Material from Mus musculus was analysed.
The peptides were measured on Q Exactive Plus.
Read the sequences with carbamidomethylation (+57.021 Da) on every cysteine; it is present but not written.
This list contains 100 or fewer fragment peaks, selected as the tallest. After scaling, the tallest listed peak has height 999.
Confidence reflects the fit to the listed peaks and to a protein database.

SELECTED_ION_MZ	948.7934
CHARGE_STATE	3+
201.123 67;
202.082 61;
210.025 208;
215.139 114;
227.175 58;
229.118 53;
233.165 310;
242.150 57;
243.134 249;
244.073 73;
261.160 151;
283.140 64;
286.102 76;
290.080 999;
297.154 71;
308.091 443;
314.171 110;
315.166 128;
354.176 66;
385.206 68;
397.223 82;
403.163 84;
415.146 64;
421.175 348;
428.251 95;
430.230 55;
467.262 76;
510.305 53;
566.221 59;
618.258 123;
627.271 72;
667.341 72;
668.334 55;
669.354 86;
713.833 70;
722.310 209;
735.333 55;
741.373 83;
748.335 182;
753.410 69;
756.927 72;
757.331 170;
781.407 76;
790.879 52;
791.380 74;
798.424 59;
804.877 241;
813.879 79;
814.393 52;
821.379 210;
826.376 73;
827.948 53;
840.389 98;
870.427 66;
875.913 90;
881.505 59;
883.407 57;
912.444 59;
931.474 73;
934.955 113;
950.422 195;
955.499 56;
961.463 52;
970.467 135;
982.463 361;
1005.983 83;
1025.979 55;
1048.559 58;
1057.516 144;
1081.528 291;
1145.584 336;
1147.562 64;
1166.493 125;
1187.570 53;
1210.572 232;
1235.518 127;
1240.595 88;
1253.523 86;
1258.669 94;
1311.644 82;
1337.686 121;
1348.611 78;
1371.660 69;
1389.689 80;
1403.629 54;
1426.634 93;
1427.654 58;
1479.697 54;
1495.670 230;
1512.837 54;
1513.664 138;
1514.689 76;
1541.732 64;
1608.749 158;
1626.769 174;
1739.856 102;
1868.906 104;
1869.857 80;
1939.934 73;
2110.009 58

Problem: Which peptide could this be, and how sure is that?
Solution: FIPDHSEGVVETDSILEAAVNSILEC, 99%

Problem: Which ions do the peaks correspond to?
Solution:
- y2, 308.091
- y3, 421.175
- y6, 735.333
- b2, 261.160
- b7, 826.376
- b8, 883.407
- b9, 982.463
- b10, 1081.528
- b11, 1210.572
- b12, 1311.644
- b13, 1426.634
- b13++, 713.833
- b14, 1513.664
- b14++, 757.331
- b15, 1626.769
- b15++, 813.879
- b16, 1739.856
- b16++, 870.427
- b17, 1868.906
- b17++, 934.955
- b18, 1939.934
- b18++, 970.467
- b19++, 1005.983
- b20, 2110.009
- y2-H2O, 290.080
- y3-H2O, 403.163
- b14-H2O, 1495.670
- b14-H2O++, 748.335
- b15-H2O, 1608.749
- b15-H2O++, 804.877
- b18-H2O++, 961.463
- b22-NH3++, 1147.562
- a2, 233.165
- internal SI, 201.123
- internal NS, 202.082
- internal LE-CO, 215.139
- internal IL, 227.175
- internal VE, 229.118
- internal AAV, 242.150
- internal LE, 243.134
- internal NSI-H2O, 297.154
- internal LEA, 314.171
- internal NSI, 315.166
- internal EGVV, 385.206
- internal NSIL, 428.251
- internal PDHSE, 566.221
- b15++ isotope, 814.393
- b13 isotope, 1427.654
- b14 isotope, 1514.689

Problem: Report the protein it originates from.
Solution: BRD4-interacting chromatin-remodeling complex-associated protein-like (Bicral, Q8CHH5), residues 1049 to 1074.

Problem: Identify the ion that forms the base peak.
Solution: The peak at m/z 290.080 belongs to y2-H2O, i.e. the last 2 residues (EC), charge 1+ after loss of water.

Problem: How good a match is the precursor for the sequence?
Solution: A theoretical m/z of 948.7918 puts the error at +1.7 ppm.